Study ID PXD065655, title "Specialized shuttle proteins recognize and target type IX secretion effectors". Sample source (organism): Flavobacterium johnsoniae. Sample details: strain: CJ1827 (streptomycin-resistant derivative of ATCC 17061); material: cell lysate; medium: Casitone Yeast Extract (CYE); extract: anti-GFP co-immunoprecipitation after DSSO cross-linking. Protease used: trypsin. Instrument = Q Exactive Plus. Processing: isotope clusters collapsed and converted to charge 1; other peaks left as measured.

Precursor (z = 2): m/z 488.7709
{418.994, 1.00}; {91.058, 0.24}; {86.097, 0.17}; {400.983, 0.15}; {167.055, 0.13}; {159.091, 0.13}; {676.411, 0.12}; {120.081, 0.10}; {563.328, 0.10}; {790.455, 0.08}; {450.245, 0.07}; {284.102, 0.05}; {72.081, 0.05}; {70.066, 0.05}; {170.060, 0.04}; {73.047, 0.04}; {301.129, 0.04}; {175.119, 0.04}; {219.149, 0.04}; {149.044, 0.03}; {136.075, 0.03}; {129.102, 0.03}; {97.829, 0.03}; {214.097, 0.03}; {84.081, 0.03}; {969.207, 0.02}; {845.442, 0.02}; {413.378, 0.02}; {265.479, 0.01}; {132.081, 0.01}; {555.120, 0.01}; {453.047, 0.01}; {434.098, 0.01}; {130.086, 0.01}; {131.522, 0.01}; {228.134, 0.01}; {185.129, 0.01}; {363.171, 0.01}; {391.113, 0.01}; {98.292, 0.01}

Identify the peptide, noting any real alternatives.
WNIIAGFR, 90%; WNILAGFR, 10%

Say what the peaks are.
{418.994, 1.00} [?]; {91.058, 0.24} [?]; {86.097, 0.17} [immonium L/I]; {400.983, 0.15} [?]; {167.055, 0.13} [?]; {159.091, 0.13} [immonium W]; {676.411, 0.12} [y(6)]; {120.081, 0.10} [immonium F]; {563.328, 0.10} [y(5)]; {790.455, 0.08} [y(7)]; {450.245, 0.07} [y(4)]; {284.102, 0.05} [b(2)-NH3]; {72.081, 0.05} [?]; {70.066, 0.05} [?]; {170.060, 0.04} [?]; {73.047, 0.04} [?]; {301.129, 0.04} [b(2)]; {175.119, 0.04} [y(1)]; {219.149, 0.04} [?]; {149.044, 0.03} [?]; {136.075, 0.03} [?]; {129.102, 0.03} [?]; {97.829, 0.03} [?]; {214.097, 0.03} [?]; {84.081, 0.03} [?]; {969.207, 0.02} [?]; {845.442, 0.02} [?]; {413.378, 0.02} [?]; {265.479, 0.01} [?]; {132.081, 0.01} [?]; {555.120, 0.01} [?]; {453.047, 0.01} [?]; {434.098, 0.01} [?]; {130.086, 0.01} [?]; {131.522, 0.01} [?]; {228.134, 0.01} [?]; {185.129, 0.01} [?]; {363.171, 0.01} [?]; {391.113, 0.01} [?]; {98.292, 0.01} [?]